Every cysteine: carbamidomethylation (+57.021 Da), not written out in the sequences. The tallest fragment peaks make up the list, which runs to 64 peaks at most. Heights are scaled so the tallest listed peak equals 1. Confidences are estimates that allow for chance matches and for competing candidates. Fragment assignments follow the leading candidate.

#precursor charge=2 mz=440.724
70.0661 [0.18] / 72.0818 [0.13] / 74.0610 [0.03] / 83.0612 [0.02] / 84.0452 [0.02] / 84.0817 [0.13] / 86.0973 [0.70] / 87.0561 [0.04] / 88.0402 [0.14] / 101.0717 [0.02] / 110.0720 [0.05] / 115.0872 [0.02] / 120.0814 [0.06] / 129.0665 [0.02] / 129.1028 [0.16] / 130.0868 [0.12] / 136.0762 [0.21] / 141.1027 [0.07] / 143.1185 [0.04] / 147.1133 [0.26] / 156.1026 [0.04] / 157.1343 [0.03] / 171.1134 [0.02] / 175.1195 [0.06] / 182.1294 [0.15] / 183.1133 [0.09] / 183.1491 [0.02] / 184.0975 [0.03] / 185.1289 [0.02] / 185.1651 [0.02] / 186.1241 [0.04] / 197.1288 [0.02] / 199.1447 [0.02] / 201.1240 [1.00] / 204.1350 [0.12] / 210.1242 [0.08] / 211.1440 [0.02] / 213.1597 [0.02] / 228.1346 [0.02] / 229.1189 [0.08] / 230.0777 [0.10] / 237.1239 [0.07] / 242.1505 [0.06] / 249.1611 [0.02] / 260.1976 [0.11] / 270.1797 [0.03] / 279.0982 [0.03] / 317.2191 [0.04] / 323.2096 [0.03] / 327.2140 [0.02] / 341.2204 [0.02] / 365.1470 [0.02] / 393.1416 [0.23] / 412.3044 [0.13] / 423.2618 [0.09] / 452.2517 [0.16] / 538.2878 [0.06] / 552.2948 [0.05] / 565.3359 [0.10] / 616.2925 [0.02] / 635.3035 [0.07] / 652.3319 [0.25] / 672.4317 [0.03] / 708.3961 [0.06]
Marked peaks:
y1+	147.1133
y2+	260.1976
y3+	423.2618
y4+	538.2878
y5+	652.3319
b2+	229.1189
y1-H2O+	129.1028
y1-NH3+	130.0868
y5-NH3+	635.3035
a1+	88.0402
a2+	201.1240
int. LN	228.1346
int. ND	230.0777
int. DY	279.0982
int. NDY	393.1416
imm K-NH3	84.0817
imm L/I	86.0973
imm N	87.0561
imm Y	136.0762
Best hit: DLNDYLK, secure, 99%
Modified residues: none
Matched intensity: 62%
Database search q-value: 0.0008
From protein: Peroxiredoxin (SRIMR7_28275, A0ABY3Z6V8)
Protein positions: 141-147
Taxon: Streptomyces rimosus
Residues whose order the peaks leave open: D1-L2

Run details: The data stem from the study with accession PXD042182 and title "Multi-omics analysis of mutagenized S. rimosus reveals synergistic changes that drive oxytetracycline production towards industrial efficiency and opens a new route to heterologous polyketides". The origin of the sample is Streptomyces rimosus subsp. rimosus. Proteins were proteolysed with trypsin. For these measurements the instrument was Q Exactive HF. These are deconvoluted peaks, so an ion of higher charge, the precursor included, can appear at its 1+ m/z.